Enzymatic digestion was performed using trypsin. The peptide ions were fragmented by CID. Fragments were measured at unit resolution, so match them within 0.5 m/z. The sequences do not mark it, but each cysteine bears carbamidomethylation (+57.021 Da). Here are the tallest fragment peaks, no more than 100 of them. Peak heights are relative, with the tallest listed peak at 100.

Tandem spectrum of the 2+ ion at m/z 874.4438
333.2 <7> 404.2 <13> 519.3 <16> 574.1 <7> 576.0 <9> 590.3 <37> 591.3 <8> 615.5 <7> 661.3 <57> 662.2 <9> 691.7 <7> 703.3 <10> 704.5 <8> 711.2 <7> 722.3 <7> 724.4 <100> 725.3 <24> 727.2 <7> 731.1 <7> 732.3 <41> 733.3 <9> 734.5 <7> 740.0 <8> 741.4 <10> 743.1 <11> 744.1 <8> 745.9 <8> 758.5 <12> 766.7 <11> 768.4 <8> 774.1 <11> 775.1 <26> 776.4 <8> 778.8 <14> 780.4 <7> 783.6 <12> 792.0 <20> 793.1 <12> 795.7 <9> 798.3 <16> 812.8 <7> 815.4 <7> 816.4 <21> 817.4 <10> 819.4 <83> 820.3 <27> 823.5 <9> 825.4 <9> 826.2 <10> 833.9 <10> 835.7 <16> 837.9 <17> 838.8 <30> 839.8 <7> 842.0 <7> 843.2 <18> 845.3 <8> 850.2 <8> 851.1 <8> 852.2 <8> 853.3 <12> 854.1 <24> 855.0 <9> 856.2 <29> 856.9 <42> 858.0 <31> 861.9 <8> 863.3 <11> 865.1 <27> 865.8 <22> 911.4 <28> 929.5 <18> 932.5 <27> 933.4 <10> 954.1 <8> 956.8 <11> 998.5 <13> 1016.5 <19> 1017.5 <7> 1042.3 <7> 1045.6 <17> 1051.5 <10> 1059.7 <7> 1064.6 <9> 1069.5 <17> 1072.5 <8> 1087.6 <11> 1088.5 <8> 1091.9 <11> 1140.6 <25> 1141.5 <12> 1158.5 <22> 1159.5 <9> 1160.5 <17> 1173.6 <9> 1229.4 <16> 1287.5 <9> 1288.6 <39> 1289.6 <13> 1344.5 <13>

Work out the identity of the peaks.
{"404.2": "y4", "519.3": "y5", "590.3": "y6", "661.3": "y7", "732.3": "y8", "819.4": "y9", "932.5": "y10", "1045.6": "y11", "1160.5": "y12", "1288.6": "y13", "703.3": "b7", "816.4": "b8", "929.5": "b9", "1016.5": "b10", "1087.6": "b11", "1158.5": "b12", "911.4": "b9-H2O", "998.5": "b10-H2O", "1069.5": "b11-H2O", "1140.6": "b12-H2O", "591.3": "y6 isotope", "662.2": "y7 isotope", "733.3": "y8 isotope", "817.4": "b8 isotope", "820.3": "y9 isotope", "933.4": "y10 isotope", "1017.5": "b10 isotope", "1088.5": "b11 isotope", "1141.5": "b12-H2O isotope", "1159.5": "b12 isotope", "1289.6": "y13 isotope"}

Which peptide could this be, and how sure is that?
SATTVQDLLSAAADASAR (0.99)

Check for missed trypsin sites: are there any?
No site was missed.

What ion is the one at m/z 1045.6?
For m/z 1045.6, the assignment is y11: the last 11 residues (LLSAAADASAR), charge 1+.